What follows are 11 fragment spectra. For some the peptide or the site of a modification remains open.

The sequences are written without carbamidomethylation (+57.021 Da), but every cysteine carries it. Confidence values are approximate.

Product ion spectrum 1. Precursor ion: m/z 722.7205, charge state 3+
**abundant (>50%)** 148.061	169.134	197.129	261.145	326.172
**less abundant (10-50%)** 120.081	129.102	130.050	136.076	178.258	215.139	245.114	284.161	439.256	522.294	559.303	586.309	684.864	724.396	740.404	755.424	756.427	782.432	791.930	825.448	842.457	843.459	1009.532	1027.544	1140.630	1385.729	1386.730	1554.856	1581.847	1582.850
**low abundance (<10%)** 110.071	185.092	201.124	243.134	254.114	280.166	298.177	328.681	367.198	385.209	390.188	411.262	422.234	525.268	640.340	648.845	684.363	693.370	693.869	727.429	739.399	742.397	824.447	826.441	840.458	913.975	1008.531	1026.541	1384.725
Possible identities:
* MRSALPVSPSISSAPVPVEIE, probability 0.99
Theoretical neutral mass: 2165.1402 Da | Residues whose order the peaks leave open: M1-L5, P9-S10, I11-A14, P15-V16, P17-V18
Fragment matches:
ion	m/z
internal PVE	326.172
y1+	148.061
y2+	261.145
b8+	842.457
y5+	586.309
b5+	559.303
b7+	755.424
internal PVEI	439.256
y1-H2O+	130.050
internal PVPVE	522.294
internal PVS	284.161
y7+	782.432
b8-H2O+	824.447
y2-H2O+	243.134
b10+	1026.541
internal PSI	298.177
internal PSI-H2O	280.166
b10-H2O+	1008.531
b6++	328.681
y3+	390.188
internal SPSI	385.209
b14+	1384.725
a7+	727.429

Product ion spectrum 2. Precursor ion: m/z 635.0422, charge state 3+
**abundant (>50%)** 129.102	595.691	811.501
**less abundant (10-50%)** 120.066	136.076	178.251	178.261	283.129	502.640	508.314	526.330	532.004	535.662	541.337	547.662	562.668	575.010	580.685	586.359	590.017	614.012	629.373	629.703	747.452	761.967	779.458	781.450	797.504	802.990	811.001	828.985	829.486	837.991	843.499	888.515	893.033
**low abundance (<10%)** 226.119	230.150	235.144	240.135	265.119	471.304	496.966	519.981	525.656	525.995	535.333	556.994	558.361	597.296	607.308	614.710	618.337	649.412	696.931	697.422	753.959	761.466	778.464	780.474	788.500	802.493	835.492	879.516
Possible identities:
* KTISKTKGRPKAPQVYT, probability 0.90
Theoretical neutral mass: 1902.1051 Da | Residues whose order the peaks leave open: K1-T2, I3-K5, T6-A12, P13-Q14
Fragment matches:
ion	m/z
immonium Y	136.076
b5-NH3+	541.337
y2+	283.129
b15++	811.001
precursor-NH3+++ iso1	629.703
b15-NH3++ iso1	802.990
precursor-NH3+++	629.373
y1+	120.066
b15-NH3++	802.493
y2-H2O+	265.119
b14++	761.466
b5+	558.361
b2+	230.150
y5+	607.308

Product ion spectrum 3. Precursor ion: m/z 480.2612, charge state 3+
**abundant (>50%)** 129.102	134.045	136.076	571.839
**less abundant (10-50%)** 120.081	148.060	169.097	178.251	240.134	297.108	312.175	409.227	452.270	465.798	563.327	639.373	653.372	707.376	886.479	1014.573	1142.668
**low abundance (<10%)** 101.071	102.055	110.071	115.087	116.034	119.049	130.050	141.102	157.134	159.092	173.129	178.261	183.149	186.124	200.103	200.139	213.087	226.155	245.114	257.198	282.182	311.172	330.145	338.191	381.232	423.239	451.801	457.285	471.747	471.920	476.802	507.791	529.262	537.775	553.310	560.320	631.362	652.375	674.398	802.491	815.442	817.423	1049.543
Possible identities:
* KKAYVRLAPDYD, probability 0.85
* other, probability 0.15
Theoretical neutral mass: 1437.7616 Da | Residues whose order the peaks leave open: A3-A8, P9-D10
Fragment matches:
ion	m/z
immonium Y	136.076
b2++	129.102
b10++	571.839
y1+	134.045
b8++	465.798
b11++	653.372
internal AP	169.097
b10-NH3++	563.327
y2+	297.108
b10+	1142.668
b8-NH3++	457.285
internal PD	213.087
internal AP-CO	141.102
b2+	257.198
y1-H2O+	116.034
internal KA	200.139
internal LAP	282.182

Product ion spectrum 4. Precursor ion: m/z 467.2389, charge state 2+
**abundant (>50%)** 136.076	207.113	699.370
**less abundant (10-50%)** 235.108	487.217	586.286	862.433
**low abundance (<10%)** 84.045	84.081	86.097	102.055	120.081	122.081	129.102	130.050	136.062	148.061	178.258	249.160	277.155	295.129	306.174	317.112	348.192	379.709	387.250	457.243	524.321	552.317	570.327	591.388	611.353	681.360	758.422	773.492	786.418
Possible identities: no peptide assigned

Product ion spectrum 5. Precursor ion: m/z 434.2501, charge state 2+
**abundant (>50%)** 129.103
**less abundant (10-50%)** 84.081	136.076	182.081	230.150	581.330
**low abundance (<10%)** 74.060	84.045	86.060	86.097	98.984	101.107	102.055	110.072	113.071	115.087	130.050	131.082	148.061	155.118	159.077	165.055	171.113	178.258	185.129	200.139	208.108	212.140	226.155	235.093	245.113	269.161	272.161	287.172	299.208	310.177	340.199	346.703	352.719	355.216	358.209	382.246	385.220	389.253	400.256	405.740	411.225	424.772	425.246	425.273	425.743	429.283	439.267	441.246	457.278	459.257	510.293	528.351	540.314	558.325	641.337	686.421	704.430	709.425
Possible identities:
* GTKAVTKY, probability 0.99
Theoretical neutral mass: 866.4862 Da | Residues whose order the peaks leave open: none
Fragment matches:
ion	m/z
immonium K-NH3	84.081
immonium Y	136.076
y1+	182.081
y5+	581.330
b4+	358.209
y2+	310.177
a2+	131.082
b5+	457.278
y3+	411.225
y6++	355.216
b4-H2O+	340.199
b6+	558.325
y6+	709.425
b2+	159.077
y6-NH3++	346.703
y4+	510.293
internal TKAV	400.256
b6-H2O+	540.314
b3-H2O+	269.161
b5-H2O+	439.267
precursor-H2O++	425.246
immonium T	74.060
internal KAV	299.208
internal AVT	272.161
a5+	429.283
b7+	686.421
b3+	287.172
y7++	405.740
immonium K	101.107

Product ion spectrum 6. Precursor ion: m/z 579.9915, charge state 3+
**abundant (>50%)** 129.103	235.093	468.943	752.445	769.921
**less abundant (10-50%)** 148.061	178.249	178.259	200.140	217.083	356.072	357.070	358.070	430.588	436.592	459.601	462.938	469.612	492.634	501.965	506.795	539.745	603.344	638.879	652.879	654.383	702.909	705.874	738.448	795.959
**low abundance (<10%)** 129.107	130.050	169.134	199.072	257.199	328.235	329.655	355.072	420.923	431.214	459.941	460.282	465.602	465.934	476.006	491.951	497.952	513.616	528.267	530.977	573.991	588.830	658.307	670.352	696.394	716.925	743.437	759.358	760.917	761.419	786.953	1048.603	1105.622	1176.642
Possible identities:
* AKKAGGTPRKASGPPVSE, probability 0.90
Theoretical neutral mass: 1736.9533 Da | Residues whose order the peaks leave open: A1-K2, G5-G13
Fragment matches:
ion	m/z
y2+	235.093
b16++	752.445
y16++	769.921
y1+	148.061
b2+	200.140
y15++	705.874
b14++	654.383
y2-H2O+	217.083
b17++	795.959
b15++	702.909
y16-H2O++ iso1	761.419
precursor-H2O+++	573.991
y1-H2O+	130.050
y4+	431.214
y16+++	513.616
y16-H2O++	760.917
b16-H2O++	743.437
y14++	670.352
b3+	328.235
b17-H2O++	786.953
y5+	528.267

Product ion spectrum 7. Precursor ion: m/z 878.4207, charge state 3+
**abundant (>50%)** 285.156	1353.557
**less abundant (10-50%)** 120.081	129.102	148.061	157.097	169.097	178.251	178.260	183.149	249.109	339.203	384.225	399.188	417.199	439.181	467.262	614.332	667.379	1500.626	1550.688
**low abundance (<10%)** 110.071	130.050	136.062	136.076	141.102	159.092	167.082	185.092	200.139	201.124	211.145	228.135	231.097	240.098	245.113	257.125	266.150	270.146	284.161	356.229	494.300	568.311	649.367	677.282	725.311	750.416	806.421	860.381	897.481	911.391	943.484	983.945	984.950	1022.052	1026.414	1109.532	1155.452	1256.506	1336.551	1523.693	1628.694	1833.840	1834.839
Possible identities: no reliable match

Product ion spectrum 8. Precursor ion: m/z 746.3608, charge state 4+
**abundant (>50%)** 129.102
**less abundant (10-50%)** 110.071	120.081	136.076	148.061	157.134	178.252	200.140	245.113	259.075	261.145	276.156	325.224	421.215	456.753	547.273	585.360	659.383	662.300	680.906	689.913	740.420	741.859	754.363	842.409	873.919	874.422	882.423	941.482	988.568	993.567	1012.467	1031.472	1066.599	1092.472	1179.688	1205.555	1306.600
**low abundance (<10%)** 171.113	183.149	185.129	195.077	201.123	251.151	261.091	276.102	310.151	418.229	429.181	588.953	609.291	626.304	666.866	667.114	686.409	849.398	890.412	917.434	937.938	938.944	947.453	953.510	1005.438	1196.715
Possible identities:
* QM(+15.99)VAAKDVVMEPTMKTLSDDLDEAAKE as its M+1 isotope, probability 0.99
Theoretical neutral mass: 2980.4079 Da | Residues whose order the peaks leave open: Q1-M2, V3-V9, M10-E11, P12-K15, D20-L21
Fragment matches:
ion	m/z
y16++	882.423
y2+	276.156
b8-NH3+	842.409
y10+	1092.472
y1+	148.061
y6+	662.300
y12+	1306.600
y18++	1012.467
precursor-NH3++++	741.859
b9-NH3+	941.482
y5+	547.273
b2-NH3+	259.075
y11+	1205.555
b8-H2O++	421.215
y17-H2O++	937.938
b4-NH3+	429.181
y9+	1005.438
y8+	890.412
y4+	418.229
b2+	276.102

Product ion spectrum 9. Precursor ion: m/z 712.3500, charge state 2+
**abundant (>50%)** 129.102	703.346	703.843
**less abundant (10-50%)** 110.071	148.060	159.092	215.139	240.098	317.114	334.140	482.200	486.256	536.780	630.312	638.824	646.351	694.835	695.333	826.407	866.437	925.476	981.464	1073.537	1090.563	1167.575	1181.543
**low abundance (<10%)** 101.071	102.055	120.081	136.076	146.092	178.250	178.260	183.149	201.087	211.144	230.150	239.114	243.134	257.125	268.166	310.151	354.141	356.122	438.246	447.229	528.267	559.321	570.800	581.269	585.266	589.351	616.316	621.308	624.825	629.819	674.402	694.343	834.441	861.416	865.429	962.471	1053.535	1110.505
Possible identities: unassigned

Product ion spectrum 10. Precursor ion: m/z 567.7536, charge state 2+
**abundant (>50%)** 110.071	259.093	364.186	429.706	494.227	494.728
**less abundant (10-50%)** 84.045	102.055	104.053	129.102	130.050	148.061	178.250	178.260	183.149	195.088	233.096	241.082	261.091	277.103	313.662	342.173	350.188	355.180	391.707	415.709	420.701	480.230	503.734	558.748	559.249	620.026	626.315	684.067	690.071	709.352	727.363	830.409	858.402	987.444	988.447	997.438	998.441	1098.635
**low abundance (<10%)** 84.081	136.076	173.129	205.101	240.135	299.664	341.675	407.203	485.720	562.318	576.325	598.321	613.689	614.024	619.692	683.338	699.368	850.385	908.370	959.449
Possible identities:
* HGRFQTMEE, probability 0.99
Theoretical neutral mass: 1133.4924 Da | Residues whose order the peaks leave open: R3-Q5
Fragment matches:
ion	m/z
immonium H	110.071
b6++	364.186
y2-H2O+	259.093
b8++	494.227
b7++	429.706
y8+ iso1	998.441
y8+	997.438
y1+	148.061
b7+	858.402
immonium E	102.055
b6+	727.363
b6-H2O+	709.352
a7+	830.409
b6-H2O++	355.180
immonium M	104.053
b5++	313.662
b5+	626.315
b7-H2O++	420.701
precursor-H2O++	558.748
y2+	277.103
internal ME	261.091
immonium E-H2O	84.045
y1-H2O+	130.050
b8+	987.444
b2+	195.088
internal TM	233.096
a6+	699.368
internal TM-CO	205.101
a8+	959.449
a5+	598.321

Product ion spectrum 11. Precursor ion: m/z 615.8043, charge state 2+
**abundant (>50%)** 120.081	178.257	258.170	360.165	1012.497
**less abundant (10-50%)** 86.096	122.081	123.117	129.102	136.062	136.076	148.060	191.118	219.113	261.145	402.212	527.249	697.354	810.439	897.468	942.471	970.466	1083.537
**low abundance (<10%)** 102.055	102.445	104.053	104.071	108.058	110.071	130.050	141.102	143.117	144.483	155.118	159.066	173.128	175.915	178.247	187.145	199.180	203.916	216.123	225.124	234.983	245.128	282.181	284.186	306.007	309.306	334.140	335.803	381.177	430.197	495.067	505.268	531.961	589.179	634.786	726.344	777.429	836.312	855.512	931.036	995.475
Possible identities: none found

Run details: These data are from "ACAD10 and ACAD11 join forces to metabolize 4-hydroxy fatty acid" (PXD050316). The specimen is from Homo sapiens. Recorded for this sample: material: cell lysate affinity pull-down; extract: anti-HA pull-down. Digestion enzyme: Glu-C. Mass spectrometer: Orbitrap Fusion Lumos. Fragmentation method: HCD.